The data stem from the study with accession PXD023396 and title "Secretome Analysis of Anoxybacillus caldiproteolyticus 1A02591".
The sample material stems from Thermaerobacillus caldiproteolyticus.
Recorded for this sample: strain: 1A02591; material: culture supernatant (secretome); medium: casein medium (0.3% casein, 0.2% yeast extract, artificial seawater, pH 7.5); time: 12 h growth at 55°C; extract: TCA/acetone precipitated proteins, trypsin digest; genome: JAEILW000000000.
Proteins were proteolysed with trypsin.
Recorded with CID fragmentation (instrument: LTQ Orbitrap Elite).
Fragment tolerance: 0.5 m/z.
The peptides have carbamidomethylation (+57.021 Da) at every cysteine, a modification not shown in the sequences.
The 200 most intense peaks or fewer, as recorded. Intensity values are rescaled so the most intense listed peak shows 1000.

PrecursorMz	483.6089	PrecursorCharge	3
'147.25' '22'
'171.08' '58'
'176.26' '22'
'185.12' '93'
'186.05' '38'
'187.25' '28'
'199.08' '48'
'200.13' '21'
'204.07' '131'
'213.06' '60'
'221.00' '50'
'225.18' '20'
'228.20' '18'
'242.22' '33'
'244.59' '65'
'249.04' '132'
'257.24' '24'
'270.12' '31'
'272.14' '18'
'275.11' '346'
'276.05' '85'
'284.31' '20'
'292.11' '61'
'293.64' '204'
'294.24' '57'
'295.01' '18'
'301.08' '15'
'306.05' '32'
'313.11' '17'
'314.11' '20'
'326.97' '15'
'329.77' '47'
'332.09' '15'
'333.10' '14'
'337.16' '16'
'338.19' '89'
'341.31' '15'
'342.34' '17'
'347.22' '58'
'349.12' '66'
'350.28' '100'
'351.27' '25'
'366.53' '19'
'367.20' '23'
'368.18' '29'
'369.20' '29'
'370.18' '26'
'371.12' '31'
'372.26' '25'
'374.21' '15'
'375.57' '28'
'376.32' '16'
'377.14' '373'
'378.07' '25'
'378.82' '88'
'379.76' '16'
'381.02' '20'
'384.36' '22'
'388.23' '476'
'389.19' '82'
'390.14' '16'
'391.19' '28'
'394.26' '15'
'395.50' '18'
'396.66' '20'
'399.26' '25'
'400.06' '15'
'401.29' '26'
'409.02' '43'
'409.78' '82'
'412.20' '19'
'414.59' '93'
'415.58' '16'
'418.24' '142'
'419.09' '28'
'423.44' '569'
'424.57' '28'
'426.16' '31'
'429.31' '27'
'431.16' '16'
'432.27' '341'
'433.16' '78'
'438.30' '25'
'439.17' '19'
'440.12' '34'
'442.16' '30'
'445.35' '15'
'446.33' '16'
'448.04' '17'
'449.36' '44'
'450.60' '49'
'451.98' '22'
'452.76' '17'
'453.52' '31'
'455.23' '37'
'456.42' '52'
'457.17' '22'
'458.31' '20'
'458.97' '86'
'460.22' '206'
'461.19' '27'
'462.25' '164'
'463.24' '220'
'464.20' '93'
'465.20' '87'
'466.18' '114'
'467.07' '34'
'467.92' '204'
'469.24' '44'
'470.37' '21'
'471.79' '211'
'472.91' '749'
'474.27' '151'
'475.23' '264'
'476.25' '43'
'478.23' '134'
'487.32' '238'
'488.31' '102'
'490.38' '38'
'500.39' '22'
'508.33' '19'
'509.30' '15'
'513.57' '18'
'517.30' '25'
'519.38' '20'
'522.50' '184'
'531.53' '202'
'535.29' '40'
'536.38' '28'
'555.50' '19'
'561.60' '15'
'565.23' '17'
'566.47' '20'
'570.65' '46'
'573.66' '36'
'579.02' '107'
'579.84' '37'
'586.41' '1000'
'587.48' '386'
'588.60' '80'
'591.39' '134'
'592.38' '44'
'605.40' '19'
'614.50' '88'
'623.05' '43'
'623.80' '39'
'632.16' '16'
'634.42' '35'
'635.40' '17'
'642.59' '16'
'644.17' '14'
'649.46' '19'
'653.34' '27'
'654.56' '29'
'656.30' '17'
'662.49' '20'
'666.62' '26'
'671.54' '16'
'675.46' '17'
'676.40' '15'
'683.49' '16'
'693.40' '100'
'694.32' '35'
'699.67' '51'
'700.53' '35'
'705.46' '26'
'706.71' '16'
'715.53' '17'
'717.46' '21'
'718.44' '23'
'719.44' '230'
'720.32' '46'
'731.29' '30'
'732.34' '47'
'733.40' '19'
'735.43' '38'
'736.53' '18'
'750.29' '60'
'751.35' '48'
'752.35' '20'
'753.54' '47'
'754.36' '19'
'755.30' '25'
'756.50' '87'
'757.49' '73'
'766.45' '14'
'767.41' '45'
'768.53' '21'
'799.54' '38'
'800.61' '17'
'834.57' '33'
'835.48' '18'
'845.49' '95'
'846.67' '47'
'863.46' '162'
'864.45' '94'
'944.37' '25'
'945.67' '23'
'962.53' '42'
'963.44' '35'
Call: YKQDGTGLVVIAGK
Probability: 99%
Formula: C65H109N17O20
Theoretical neutral mass: 1447.8035 Da
Precursor mass error: +1.0 ppm
Share of listed intensity explained: 42%
Bonds covered: 9 of 13
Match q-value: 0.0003
Protein's organism: Thermaerobacillus caldiproteolyticus
Neutral mass: 1447.805 Da
Order not fixed by the main ion series: Y1-K2, Q3-D4, G5-T6, G13-K14
Annotated peaks: y2 = 204.07 | y3 = 275.11 | b2 = 292.11 | y7^2 = 350.28 | y8^2 = 378.82 | y4 = 388.23 | y4+i = 389.19 | b8-H2O^2 or y13-H2O^3 = 423.44 | b8^2 = 432.27 | b9-H2O^2 = 472.91 | y5 = 487.32 | y5+i = 488.31 | b10-H2O^2 = 522.50 | b10^2 = 531.53 | b4 = 535.29 | y6 = 586.41 | y6+i = 587.48 | b12-H2O^2 = 614.50 | b6 = 693.40 | b6+i = 694.32 | b7 = 750.29 | y8 = 756.50 | b8 = 863.46 | b8+i = 864.45 | b9 = 962.53